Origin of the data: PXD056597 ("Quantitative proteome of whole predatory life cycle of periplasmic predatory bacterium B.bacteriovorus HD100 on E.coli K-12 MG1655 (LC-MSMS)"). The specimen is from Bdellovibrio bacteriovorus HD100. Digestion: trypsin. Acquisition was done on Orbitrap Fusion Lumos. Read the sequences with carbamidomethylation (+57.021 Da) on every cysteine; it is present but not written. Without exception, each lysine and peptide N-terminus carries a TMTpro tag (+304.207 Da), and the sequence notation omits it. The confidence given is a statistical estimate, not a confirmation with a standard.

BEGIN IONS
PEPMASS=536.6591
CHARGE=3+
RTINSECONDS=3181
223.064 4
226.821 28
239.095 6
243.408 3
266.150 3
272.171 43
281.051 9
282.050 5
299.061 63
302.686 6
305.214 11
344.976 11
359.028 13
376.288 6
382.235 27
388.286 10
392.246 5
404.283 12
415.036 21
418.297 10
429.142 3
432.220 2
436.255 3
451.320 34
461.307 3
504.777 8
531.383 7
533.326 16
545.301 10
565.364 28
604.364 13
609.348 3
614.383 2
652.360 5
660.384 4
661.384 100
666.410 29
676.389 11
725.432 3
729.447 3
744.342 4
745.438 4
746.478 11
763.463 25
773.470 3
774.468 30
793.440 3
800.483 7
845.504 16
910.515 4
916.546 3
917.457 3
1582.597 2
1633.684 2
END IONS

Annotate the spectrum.
m/z 661.384: b4
m/z 451.320: y1
m/z 774.468: b5
m/z 666.410: y3
m/z 565.364: y2
m/z 382.235: y4++
m/z 763.463: y4
m/z 533.326: b2
m/z 845.504: b6
m/z 604.364: b3
m/z 404.283: b1
m/z 746.478: a5
m/z 305.214: intact tag
m/z 376.288: a1

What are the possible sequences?
VEAGIAPTNK, 99%

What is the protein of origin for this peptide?
Ribosomal-protein-alanine acetyltransferase (Bd2558, Q6MK55), residues 139 to 148.